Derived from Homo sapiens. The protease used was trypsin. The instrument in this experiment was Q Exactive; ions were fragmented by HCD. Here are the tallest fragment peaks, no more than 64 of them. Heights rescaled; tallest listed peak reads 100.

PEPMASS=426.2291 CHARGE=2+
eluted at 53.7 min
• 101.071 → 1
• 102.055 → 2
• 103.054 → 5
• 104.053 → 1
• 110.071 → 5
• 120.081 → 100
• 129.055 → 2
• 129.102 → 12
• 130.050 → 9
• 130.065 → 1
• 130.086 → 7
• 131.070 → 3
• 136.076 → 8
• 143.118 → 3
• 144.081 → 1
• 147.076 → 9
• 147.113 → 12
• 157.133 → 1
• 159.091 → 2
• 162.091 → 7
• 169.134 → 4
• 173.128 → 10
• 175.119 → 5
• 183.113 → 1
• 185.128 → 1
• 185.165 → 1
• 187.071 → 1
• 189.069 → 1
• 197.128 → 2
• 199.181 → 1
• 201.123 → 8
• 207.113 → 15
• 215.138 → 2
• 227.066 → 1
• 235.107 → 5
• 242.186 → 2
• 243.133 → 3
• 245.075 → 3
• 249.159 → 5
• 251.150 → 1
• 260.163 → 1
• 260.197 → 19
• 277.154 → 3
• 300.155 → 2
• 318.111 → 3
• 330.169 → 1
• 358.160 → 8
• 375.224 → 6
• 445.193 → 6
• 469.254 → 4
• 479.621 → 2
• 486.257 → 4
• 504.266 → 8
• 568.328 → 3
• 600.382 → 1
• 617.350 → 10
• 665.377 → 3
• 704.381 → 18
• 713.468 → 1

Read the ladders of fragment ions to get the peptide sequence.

With a charge of 2+, the precursor at m/z 426.2291 amounts to 850.444 Da as a neutral molecule.

y series, reading in from the C-terminus, initial value water plus a proton (19.018):
y1 147.113: +128.095 = K
y2 260.197: +113.084 = L/I
y3 375.224: +115.027 = D
y4 504.266: +129.042 = E
y5 617.350: +113.084 = L/I
y6 704.381: +87.031 = S
From the last y ion to the whole peptide (MH+): 147.07 = F

Result: FSIEDLK, 850.444 Da (calculated). The masses do not tell L from I, so that choice is not read from the ladders.

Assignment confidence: 95%
Peaks accounted for: Imm-E (102.055); Imm-F (120.081); y1-H2O+ (129.102); y1-NH3+ (130.086); y1+ (147.113); internal-SI-CO (173.128); internal-SI-H2O (183.113); internal-SI (201.123); a2+ (207.113); internal-IE-CO (215.138); internal-ED-H2O (227.066); b2+ (235.107); y2-H2O+ (242.186); internal-IE (243.133); internal-ED (245.075); y2+ (260.197); internal-IED (358.160); y3+ (375.224); internal-SIED (445.193); y4-H2O+ (486.257); y4+ (504.266); y5+ (617.350); y6+ (704.381)